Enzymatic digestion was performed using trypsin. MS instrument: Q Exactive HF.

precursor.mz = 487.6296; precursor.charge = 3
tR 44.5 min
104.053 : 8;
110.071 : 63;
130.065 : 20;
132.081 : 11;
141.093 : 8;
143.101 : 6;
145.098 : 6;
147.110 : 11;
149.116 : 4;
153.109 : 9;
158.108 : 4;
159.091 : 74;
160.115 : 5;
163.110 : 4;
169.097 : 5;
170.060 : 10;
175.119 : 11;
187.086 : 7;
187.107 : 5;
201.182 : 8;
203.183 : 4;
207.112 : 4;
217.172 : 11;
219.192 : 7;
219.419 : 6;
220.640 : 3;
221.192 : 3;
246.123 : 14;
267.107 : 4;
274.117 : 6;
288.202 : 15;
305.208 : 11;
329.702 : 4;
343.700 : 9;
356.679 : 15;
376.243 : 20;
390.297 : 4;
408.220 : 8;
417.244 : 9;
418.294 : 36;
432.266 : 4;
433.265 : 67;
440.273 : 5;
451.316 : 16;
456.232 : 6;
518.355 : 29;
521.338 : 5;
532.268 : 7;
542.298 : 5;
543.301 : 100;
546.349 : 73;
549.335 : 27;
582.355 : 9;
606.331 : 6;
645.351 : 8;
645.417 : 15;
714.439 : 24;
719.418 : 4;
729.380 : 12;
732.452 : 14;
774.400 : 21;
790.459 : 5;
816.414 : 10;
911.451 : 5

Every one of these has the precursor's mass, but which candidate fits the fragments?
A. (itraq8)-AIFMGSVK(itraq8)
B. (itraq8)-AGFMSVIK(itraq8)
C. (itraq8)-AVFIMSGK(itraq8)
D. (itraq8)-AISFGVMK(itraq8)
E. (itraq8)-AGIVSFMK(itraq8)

E fits best.

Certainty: almost certain
Assignments: 451.316 is y1, 582.355 is y2, 376.243 is b1, 433.265 is b2, 546.349 is b3, 645.417 is b4, 732.452 is b5, 714.439 is b5-H2O, 518.355 is a3, 104.053 is M immonium, 305.208 is tag ion